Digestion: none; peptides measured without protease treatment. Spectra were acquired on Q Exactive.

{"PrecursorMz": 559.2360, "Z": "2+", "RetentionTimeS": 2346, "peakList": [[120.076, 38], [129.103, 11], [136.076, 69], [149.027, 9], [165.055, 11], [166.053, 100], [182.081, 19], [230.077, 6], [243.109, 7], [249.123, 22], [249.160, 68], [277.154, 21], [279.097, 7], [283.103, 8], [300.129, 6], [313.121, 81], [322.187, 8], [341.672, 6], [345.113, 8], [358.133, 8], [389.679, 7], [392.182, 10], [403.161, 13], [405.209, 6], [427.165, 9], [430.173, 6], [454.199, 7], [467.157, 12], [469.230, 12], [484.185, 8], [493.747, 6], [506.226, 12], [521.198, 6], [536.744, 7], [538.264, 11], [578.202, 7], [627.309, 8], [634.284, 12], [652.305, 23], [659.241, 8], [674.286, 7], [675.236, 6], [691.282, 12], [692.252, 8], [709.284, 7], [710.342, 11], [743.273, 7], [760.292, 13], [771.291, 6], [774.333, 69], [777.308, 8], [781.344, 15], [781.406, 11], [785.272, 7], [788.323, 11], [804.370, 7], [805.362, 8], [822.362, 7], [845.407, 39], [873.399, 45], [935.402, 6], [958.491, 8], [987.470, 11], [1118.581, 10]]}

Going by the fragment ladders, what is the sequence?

The neutral mass calculated from the precursor m/z 559.2360 and charge 2+ is 1116.457 Da.

y ladder, starting at 19.018 for water plus a proton, read from the C-terminus:
y1 166.053: +147.035 = M(+15.99)
y2 313.121: +147.068 = F
y3 427.165: +114.044 = N
y4 484.185: +57.020 = G
End of the y ladder to MH+: 633.28 = an unassigned stretch

b ions read from the N-terminal end; the starting point is a proton (1.007):
b2 277.154: +276.147 = possibly L/I + Y (order not shown)
b3 392.182: +115.028 = D
b4 506.226: +114.044 = N
b5 634.284: +128.058 = Q

Result: {276.147}DNQGNFM[+15.9949], incomplete where a mass is shown.

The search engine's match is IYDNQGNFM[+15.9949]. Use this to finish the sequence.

IY weighs 276.147, for the gap of 276.147.
Calculated mass 1116.455 Da; observed 1116.457 Da.

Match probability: 99%
Fragment annotation: 166.053 [y1]; 313.121 [y2]; 427.165 [y3]; 484.185 [y4]; 277.154 [b2]; 392.182 [b3]; 506.226 [b4]; 634.284 [b5]; 249.123 [y2-CH4SO]; 467.157 [y4-NH3]; 674.286 [b6-NH3]; 788.323 [b7-NH3]; 249.160 [a2]; 230.077 [DN internal]; 243.109 [NQ internal]; 279.097 [YD internal]; 300.129 [NQG internal]; 358.133 [DNQ internal]; 521.198 [YDNQ internal]; 136.076 [imm Y]